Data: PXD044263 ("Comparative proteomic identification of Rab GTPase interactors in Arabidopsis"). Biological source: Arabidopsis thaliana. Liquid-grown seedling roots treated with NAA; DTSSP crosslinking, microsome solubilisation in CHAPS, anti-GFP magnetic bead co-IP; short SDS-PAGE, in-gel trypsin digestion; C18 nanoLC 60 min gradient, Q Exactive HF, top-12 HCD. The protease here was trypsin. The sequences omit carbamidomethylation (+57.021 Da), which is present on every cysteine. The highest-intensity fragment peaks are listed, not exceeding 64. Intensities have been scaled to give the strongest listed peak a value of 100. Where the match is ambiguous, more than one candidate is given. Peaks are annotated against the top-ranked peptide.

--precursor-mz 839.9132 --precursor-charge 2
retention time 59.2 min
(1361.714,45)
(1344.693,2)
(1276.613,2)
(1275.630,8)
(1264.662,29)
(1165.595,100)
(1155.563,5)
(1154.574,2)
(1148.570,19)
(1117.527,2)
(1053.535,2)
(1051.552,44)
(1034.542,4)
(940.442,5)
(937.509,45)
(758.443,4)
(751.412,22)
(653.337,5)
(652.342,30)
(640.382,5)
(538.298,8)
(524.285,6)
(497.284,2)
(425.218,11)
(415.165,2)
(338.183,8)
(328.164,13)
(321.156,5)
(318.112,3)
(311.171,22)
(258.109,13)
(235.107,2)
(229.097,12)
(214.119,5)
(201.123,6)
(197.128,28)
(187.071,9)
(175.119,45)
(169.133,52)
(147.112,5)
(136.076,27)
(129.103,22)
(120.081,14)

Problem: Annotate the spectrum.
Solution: 175.119 y1, 338.183 y2, 538.298 y4, 652.342 y5, 751.412 y6, 937.509 y8, 1051.552 y9, 1165.595 y10, 1264.662 y11, 1361.714 y12, 187.071 b2, 318.112 b3, 415.165 b4, 321.156 y2-NH3, 1148.570 y10-NH3, 1344.693 y12-NH3, 169.133 int. PV-CO, 197.128 int. PV, 201.123 int. SL, 214.119 int. VN, 311.171 int. PVN, 328.164 int. VNN, 524.285 int. PVNNV, 136.076 Y immonium

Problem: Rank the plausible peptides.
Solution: ADMPVNNVSVNSLYR
Confidence: secure

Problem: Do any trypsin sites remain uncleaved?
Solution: None.

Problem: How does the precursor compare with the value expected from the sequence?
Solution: The computed m/z is 839.9145; the error is therefore -1.6 ppm.

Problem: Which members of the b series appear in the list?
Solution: b2, b3 and b4.

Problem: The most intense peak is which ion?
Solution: The annotation at m/z 1165.595 is y10, which stands for the last 10 residues (NNVSVNSLYR), charge 1+.